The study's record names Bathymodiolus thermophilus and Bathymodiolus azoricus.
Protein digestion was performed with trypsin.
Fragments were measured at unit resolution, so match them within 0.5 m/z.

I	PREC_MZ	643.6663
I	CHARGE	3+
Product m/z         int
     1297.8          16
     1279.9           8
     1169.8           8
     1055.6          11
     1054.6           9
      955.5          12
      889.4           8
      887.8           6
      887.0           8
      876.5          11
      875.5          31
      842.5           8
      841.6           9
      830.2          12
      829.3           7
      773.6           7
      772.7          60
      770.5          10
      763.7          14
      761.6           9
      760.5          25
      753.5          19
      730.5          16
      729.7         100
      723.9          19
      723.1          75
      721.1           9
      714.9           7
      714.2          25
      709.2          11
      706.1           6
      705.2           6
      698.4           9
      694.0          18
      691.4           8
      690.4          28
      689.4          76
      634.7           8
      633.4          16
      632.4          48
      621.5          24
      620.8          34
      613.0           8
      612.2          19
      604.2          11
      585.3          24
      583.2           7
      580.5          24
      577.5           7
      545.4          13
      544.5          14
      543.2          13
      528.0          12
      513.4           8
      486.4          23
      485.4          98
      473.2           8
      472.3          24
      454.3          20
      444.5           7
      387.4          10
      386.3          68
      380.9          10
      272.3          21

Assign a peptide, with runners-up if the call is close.
GVDTVANLANVDAGFVNPR
Confidence in the match: high, 99%

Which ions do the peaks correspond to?
729.7: y14^2+
485.4: y4
689.4: y6
723.1: b15^2+
386.3: y3
772.7: b16^2+
632.4: y5
620.8: b13^2+
875.5: y8
690.4: y6 iso1
760.5: y7
714.2: b15-H2O^2+
472.3: b5
580.5: y11^2+
585.3: b12^2+
486.4: y4 iso1
454.3: b5-H2O
753.5: b8-NH3
694.0: y13^2+
633.4: y5 iso1
1297.8: b14
543.2: b6
955.5: b10
528.0: b11^2+
876.5: y8 iso1
380.9: y7^2+
387.4: y3 iso1
770.5: b8
761.6: y7 iso1
1054.6: b11
841.6: b9
473.2: b5 iso1
887.0: y17^2+

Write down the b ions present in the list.
b5, b6, b8, b9, b10, b11, b12, b13, b14, b15 and b16.